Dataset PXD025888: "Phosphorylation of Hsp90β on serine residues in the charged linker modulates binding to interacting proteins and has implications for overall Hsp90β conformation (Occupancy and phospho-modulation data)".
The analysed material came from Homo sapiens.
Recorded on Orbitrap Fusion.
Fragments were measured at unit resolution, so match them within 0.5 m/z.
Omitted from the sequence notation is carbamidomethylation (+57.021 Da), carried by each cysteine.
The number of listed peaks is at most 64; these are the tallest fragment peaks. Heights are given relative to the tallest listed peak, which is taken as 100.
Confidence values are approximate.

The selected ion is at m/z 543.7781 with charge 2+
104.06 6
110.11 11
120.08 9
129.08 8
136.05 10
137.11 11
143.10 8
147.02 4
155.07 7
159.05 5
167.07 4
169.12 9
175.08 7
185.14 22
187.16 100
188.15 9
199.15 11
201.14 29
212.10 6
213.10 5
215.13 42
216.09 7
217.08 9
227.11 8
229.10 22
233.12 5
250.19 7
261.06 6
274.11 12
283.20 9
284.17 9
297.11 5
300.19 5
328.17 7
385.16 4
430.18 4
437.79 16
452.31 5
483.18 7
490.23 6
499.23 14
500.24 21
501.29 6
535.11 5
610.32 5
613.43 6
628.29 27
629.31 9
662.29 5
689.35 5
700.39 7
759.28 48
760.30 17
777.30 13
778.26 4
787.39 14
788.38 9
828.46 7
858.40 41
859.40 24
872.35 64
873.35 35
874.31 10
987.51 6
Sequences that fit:
1. TLLMENAER[+10.0083] | 99%
Modified residues: a heavy SILAC label on R9
Chemical formula: C38[13C]6H77N9[15N]4O16S
Error: +0.2 ppm
Matched intensity: 48%
Source protein: Integrator complex subunit 13 (INTS13, Q9NVM9)
Organism: Homo sapiens
Ions assigned: 104.06 Imm-M | 167.07 y1-18 | 185.14 y1 | 187.16 a2 | 215.13 b2 | 250.19 y4^2 | 297.11 y2-17 | 300.19 a3 | 328.17 b3 | 385.16 y3 | 499.23 y4 | 610.32 y5-18 | 628.29 y5 | 629.31 y5 isotope | 759.28 y6 | 760.30 y6 isotope | 872.35 y7 | 873.35 y7 isotope